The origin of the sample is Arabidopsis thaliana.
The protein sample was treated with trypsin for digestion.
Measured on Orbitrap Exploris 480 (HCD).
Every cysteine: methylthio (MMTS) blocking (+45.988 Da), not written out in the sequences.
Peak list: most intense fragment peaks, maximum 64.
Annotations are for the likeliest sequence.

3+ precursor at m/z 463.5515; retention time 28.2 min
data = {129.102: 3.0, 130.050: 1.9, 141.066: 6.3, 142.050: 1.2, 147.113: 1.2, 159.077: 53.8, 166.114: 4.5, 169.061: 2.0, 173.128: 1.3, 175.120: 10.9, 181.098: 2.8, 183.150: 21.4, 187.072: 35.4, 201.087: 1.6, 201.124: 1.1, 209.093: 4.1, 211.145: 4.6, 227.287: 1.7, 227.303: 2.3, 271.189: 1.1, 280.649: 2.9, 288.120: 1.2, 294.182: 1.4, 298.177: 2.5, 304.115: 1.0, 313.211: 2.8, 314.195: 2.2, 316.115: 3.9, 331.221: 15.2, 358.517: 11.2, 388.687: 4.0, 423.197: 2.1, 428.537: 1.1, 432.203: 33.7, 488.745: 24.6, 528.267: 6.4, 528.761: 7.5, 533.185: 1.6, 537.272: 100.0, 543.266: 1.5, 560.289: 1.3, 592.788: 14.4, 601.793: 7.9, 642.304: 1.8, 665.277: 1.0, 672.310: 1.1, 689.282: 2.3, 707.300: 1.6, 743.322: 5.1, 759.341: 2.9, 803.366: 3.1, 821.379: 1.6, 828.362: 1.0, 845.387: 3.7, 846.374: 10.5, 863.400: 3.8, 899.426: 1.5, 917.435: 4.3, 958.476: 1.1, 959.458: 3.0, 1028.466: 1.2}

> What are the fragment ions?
{"537.272": "y9++", "159.077": "a2", "187.072": "b2", "432.203": "y7++", "488.745": "y8++", "183.150": "int PI-CO", "331.221": "y2", "592.788": "y10-H2O++", "358.517": "y9+++", "175.120": "y1", "846.374": "y7-NH3", "601.793": "y10++", "528.761": "y9-NH3++", "528.267": "y9-H2O++", "211.145": "int PI", "166.114": "y2++", "388.687": "y6++", "316.115": "b3", "863.400": "y7", "845.387": "y7-H2O", "959.458": "y8-NH3", "759.341": "y6-NH3", "280.649": "y4++", "313.211": "y2-H2O", "298.177": "int PIS", "314.195": "y2-NH3", "423.197": "y7-H2O++", "169.061": "b2-H2O", "201.087": "int AE", "543.266": "y4-NH3", "173.128": "int IS-CO", "560.289": "y4", "288.120": "a3", "672.310": "y5-NH3", "958.476": "y8-H2O", "201.124": "int IS", "304.115": "int SSE"}

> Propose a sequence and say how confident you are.
DAEPISSENDRR, probability 99%